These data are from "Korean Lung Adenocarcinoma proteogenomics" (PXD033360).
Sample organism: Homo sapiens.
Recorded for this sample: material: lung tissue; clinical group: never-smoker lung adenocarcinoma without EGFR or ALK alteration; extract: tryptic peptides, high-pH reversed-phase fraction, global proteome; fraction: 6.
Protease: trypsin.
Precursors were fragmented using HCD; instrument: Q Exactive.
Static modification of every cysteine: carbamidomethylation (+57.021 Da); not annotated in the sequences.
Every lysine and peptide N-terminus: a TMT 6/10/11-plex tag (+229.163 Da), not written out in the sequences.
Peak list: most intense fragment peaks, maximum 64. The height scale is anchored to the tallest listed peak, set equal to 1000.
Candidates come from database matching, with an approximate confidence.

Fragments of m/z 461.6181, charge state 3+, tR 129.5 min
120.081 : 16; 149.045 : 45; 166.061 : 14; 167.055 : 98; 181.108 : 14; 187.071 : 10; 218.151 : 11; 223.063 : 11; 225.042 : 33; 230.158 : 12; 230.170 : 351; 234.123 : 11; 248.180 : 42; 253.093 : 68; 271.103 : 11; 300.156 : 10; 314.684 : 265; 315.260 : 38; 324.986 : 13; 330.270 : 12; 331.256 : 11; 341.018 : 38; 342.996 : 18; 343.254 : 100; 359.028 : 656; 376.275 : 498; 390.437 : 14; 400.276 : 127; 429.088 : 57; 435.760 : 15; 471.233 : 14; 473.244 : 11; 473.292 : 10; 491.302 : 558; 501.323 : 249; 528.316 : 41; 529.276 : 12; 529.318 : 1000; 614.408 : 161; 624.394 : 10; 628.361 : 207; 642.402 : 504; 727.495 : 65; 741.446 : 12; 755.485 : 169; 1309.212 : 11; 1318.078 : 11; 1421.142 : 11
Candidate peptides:
1) LGELLHDK (high)
Modified residues: only the fixed ones | Chemical formula: C57[13C]8H109N13[15N]2O17 | Calculated mass: 1381.8335 Da | Error: -0.7 ppm | Matched intensity: 78% | Cleavages seen: 7 of 7 | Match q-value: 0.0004 | Protein: N-alpha-acetyltransferase 35, NatC auxiliary subunit (NAA35, Q5VZE5) | Organism: Homo sapiens | Residues the ladder does not order: none
Fragment ions:
120.081 : 16 (?); 149.045 : 45 (?); 166.061 : 14 (?); 167.055 : 98 (?); 181.108 : 14 (?); 187.071 : 10 (int GE); 218.151 : 11 (?); 223.063 : 11 (?); 225.042 : 33 (?); 230.158 : 12 (?); 230.170 : 351 (tag ion); 234.123 : 11 (?); 248.180 : 42 (?); 253.093 : 68 (int HD); 271.103 : 11 (?); 300.156 : 10 (int GEL); 314.684 : 265 (y3^2); 315.260 : 38 (a1); 324.986 : 13 (?); 330.270 : 12 (?); 331.256 : 11 (?); 341.018 : 38 (?); 342.996 : 18 (?); 343.254 : 100 (b1); 359.028 : 656 (?); 376.275 : 498 (y1); 390.437 : 14 (?); 400.276 : 127 (b2); 429.088 : 57 (?); 435.760 : 15 (?); 471.233 : 14 (?); 473.244 : 11 (?); 473.292 : 10 (y2-H2O); 491.302 : 558 (y2); 501.323 : 249 (a3); 528.316 : 41 (?); 529.276 : 12 (?); 529.318 : 1000 (b3); 614.408 : 161 (a4); 624.394 : 10 (b4-H2O); 628.361 : 207 (y3); 642.402 : 504 (b4); 727.495 : 65 (a5); 741.446 : 12 (y4); 755.485 : 169 (b5); 1309.212 : 11 (?); 1318.078 : 11 (?); 1421.142 : 11 (?)